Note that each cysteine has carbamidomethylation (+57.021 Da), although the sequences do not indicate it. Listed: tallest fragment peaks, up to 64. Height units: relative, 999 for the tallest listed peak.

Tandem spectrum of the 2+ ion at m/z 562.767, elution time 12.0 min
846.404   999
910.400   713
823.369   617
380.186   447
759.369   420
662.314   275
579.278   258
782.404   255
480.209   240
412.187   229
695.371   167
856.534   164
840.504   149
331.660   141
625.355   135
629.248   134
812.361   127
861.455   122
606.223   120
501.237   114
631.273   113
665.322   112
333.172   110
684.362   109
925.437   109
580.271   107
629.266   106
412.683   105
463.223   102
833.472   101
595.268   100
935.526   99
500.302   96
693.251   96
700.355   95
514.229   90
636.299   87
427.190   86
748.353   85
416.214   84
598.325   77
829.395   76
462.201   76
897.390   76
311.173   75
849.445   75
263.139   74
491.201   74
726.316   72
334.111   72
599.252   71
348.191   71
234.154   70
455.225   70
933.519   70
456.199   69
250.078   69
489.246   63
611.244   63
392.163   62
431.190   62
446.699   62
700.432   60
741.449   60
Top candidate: TISPM[+15.9949]VM[+15.9949]DAK
Est. probability: 0.99
Calculated mass: 1123.5253 Da; Intensity explained: 51%; Backbone bonds with an ion: 6 of 9; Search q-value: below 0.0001; Protein: Vinculin (Vcl, Q64727); Position in protein: 793-802; Species: Mus musculus; Order taken from the database: T1-I2, D8-K10
Fragment assignments:
333.17  y3
380.19  y7-CH4SO^2+
412.19  y7^2+
416.21  y4-CH4SO
446.70  y8-H2O^2+
462.20  y4-H2O
480.21  y4
491.20  int. PM[+15.9949]VM[+15.9949]
579.28  y5
606.22  int. PM[+15.9949]VM[+15.9949]D
662.31  y6-CH4SO
726.32  y6
759.37  y7-CH4SO
823.37  y7
846.40  y8-CH4SO
910.40  y8

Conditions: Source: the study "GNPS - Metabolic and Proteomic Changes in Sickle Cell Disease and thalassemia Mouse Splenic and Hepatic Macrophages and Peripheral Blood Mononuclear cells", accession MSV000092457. Origin (species): Mus musculus. Conditions of this sample: material: spleen macrophages; health: beta-thalassemia; genotype: Hbbth3/+ (heterozygous beta1/beta2 globin deletion). The protease here was trypsin. Mass spectrometer: timsTOF Pro 2.